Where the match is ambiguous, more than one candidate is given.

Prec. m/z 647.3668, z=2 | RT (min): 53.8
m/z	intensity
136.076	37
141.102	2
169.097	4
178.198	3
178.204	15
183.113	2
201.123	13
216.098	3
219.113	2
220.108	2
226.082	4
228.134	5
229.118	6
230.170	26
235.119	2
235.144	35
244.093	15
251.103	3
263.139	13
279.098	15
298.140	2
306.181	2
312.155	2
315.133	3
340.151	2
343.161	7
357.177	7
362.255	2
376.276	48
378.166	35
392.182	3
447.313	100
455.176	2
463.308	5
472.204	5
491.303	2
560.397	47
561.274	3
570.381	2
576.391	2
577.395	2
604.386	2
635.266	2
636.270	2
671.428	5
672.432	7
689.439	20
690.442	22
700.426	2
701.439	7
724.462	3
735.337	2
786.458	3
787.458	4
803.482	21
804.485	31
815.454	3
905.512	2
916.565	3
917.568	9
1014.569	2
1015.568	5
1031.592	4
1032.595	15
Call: VYDLNEIAK[TMT6plex]
Est. probability: 0.99
Alternative assignments: none found
Modified residues: a TMT 6/10/11-plex tag on K9
Molecular formula: C56[13C]4H97N12[15N]O18
Matched intensity: 73%
Bonds covered: 7 of 8
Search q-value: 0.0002
Observed mass: 1292.719 Da
Residues the ladder does not order: V1-Y2
Peak identities:
ion	m/z
y2	447.313
y1	376.276
y3	560.397
imm. Y	136.076
a2	235.144
b3	378.166
cleaved tag	230.170
y5	803.482
y4	689.439
int NE	244.093
int YD	279.098
int DL-CO	201.123
b2	263.139
int DLN	343.161
int LNE	357.177
int DL	229.118
int LN	228.134
y4-H2O	671.428
int DLNE	472.204
int NE-H2O	226.082
y7	1031.592
y6	916.565
y5-NH3	786.458
int NE-CO	216.098
int YDL	392.182
int YD-CO	251.103
y7-NH3	1014.569

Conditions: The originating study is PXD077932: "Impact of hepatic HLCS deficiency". The sample is from Mus musculus. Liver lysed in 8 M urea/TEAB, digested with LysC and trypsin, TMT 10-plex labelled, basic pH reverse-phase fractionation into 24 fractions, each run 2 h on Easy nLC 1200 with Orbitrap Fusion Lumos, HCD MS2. Conditions of this sample: run type: fraction series; material: liver; genotype: Hlcs floxed; time: 24 h fasted; tmt mix: eGFP-injected control and iCre-injected Hlcs liver knockout; fraction: 18. Proteolysis: trypsin. Acquisition: HCD on Orbitrap Fusion Lumos.